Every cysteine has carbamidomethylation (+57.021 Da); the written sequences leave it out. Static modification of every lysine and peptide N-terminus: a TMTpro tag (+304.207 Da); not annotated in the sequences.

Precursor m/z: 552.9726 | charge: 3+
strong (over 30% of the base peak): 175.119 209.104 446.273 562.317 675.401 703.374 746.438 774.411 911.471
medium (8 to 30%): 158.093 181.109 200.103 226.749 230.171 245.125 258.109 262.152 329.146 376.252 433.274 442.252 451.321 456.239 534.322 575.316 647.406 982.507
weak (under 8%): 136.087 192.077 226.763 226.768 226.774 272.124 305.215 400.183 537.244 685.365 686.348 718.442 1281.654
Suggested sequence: AGELAHAQEALSR, probability 99%
PTMs: only the fixed ones; Calculated mass: 1655.8916 Da; Mass error: +2.7 ppm; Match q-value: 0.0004; Order not shown by the fragments: A10-L11
Explained peaks: 175.119: y1; 262.152: y2; 446.273: y4; 575.316: y5; 703.374: y6; 774.411: y7; 911.471: y8; 456.239: y8++; 982.507: y9; 1281.654: y12; 376.252: b1; 433.274: b2; 562.317: b3; 675.401: b4; 746.438: b5; 442.252: b6++; 158.093: y1-NH3; 245.125: y2-NH3; 685.365: y6-H2O; 686.348: y6-NH3; 534.322: a3; 647.406: a4; 718.442: a5; 181.109: int AH-CO; 200.103: int AQ; 209.104: int AH; 258.109: int QE; 329.146: int AQE; 400.183: int AQEA; 305.215: tag ion

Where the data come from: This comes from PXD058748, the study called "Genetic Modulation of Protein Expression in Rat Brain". Sample origin: Rattus norvegicus. The sample: material: whole brain. Protein cleavage by trypsin. Fragmentation by HCD; spectra measured on Orbitrap Fusion.